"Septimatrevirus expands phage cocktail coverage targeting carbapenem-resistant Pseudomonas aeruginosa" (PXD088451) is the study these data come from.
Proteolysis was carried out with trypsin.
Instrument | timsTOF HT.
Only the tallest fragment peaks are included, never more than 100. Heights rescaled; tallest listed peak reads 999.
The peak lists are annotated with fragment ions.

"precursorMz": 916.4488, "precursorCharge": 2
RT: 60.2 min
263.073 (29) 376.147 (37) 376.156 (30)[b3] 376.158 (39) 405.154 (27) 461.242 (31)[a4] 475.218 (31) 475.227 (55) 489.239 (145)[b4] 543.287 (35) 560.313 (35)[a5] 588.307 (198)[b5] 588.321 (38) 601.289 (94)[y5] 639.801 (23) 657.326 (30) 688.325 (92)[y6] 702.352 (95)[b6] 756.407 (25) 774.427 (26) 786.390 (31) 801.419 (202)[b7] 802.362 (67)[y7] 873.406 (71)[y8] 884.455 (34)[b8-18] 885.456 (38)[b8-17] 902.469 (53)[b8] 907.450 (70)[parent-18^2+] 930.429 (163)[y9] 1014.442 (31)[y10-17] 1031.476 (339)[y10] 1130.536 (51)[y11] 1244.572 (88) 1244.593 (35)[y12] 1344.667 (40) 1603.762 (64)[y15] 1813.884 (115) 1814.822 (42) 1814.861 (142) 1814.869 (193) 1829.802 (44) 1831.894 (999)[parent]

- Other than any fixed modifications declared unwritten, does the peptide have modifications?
  Yes. To be listed: oxidation on M3.

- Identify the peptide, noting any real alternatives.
  IDM(ox)LVNVTGANSPEEAR 99%

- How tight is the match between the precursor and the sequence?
  Against the calculated m/z of 916.4464, the error is +2.7 ppm.

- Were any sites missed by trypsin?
  None were missed.

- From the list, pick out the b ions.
  b3, b4, b5, b6, b7 and b8.

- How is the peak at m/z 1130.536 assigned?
  The signal at m/z 1130.536 is annotated y11: the last 11 residues (VTGANSPEEAR), charge 1+.